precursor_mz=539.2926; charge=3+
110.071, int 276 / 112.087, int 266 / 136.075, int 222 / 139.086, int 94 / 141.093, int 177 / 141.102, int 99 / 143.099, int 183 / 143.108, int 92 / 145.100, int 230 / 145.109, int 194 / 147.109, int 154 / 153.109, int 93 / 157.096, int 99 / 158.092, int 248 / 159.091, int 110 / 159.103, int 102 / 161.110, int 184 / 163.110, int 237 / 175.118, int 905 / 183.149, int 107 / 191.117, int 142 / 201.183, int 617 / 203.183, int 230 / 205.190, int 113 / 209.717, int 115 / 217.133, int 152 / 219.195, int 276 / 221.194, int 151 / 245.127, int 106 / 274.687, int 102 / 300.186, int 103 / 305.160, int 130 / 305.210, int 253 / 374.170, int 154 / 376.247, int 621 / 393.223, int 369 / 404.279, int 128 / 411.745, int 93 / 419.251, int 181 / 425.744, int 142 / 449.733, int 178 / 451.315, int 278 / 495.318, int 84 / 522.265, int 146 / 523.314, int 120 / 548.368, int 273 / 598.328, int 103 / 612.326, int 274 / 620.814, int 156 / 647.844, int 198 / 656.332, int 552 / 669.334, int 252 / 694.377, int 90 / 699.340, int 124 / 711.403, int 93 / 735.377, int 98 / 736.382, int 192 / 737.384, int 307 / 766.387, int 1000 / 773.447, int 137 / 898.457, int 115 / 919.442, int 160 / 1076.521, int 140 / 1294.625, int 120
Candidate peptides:
- (itraq8)-AFGNRPFEAFR, 99%
Modified residues: an iTRAQ 8-plex tag on the N-terminus | Mass error: -0.9 ppm | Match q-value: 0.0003
What each peak is: y1 175.118, y3 393.223, y4 522.265, y5 669.334, y6 766.387, y10(2+) 620.814, b1 376.247, b2 523.314, b4 694.377, b5(2+) 425.744, b8(2+) 612.326, b9(2+) 647.844, y1-NH3 158.092, y2-NH3 305.160, y9-NH3 1076.521, a2 495.318, internal-PFE 374.170, immonium R-NH3 112.087, cleaved tag 305.210

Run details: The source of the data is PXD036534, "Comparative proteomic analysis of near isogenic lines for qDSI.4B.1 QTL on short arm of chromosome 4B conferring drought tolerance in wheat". This sample is of Triticum aestivum origin. enzyme=trypsin. The instrument was Q Exactive HF.